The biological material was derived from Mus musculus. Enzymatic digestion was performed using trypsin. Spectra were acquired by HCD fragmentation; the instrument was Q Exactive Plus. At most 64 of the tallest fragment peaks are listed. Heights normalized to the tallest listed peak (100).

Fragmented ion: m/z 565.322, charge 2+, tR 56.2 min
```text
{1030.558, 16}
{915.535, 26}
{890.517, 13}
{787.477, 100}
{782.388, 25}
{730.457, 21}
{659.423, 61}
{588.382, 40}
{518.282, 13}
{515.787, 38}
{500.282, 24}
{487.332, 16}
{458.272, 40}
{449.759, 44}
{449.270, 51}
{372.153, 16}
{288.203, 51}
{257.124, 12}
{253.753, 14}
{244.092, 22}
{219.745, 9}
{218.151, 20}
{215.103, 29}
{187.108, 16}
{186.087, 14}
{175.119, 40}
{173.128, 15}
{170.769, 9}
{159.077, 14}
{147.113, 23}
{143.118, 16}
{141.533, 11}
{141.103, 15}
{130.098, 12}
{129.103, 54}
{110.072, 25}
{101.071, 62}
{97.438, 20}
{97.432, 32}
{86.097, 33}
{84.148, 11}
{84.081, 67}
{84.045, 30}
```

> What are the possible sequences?
VDQGAATALRK, almost certain, 99%

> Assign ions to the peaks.
84.045 (Q-NH3 immonium), 84.081 (K-NH3 immonium), 86.097 (L/I immonium), 101.071 (Q immonium), 129.103 (y(1)-H2O), 147.113 (y(1)), 186.087 (internal-QG), 187.108 (a(2)), 215.103 (b(2)), 244.092 (internal-DQ), 257.124 (internal-QGA), 372.153 (internal-DQGA), 449.270 (y(9)-H2O^2), 449.759 (y(9)-NH3^2), 458.272 (y(9)^2), 487.332 (y(4)), 515.787 (y(10)^2), 588.382 (y(5)), 659.423 (y(6)), 730.457 (y(7)), 787.477 (y(8)), 915.535 (y(9)), 1030.558 (y(10))

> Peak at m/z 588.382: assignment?
The identity of the m/z 588.382 peak is y(5): the last 5 residues (TALRK), charge 1+.

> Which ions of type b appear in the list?
b2.